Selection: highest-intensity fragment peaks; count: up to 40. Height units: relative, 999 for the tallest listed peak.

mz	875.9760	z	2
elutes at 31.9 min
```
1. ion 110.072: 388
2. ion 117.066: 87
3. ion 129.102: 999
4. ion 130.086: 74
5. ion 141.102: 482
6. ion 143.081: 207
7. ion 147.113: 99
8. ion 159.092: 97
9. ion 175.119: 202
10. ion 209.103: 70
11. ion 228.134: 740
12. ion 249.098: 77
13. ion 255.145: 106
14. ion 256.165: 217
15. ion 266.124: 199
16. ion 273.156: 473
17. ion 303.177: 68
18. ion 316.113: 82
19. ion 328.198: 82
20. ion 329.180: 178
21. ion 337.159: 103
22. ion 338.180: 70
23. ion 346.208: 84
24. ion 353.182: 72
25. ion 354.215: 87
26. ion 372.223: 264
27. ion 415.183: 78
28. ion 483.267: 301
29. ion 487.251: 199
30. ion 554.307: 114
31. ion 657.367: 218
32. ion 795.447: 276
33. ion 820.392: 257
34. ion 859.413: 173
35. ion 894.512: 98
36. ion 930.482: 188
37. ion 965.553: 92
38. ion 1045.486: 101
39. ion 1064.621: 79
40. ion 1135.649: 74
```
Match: [Carbamidomethyl]-SKVDEAVAVLQAHQAK (confidence 65%) / SK[Carbamidomethyl]VDEAVAVLQAHQAK (confidence 5%)
Too few site-determining ions to place the modification firmly.
Neutral mass: 1749.937 Da
Peaks accounted for for the first candidate:
110.072  imm. H
117.066  a1
129.102  y1-H2O
130.086  y1-NH3
147.113  y1
255.145  b2-H2O
273.156  b2
316.113  internal DEA
328.198  y3-H2O
329.180  y3-NH3
337.159  internal QAH
346.208  y3
354.215  b3-H2O
372.223  b3
415.183  internal VDEA
483.267  y4
487.251  b4
554.307  y5
795.447  y7
894.512  y8
965.553  y9
1064.621  y10
1135.649  y11

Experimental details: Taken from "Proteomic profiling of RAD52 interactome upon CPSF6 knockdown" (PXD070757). Sample species: Homo sapiens. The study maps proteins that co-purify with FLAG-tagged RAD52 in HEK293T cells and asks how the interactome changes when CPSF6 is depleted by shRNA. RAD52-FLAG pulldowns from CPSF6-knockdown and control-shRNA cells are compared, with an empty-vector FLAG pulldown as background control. Sample conditions: strain: HEK293T; material: cells; genotype: control shRNA; treatment: RAD52-FLAG bait; extract: anti-FLAG immunoprecipitation. Digestion was done with trypsin. Fragmentation was carried out by HCD, with Q Exactive as the instrument.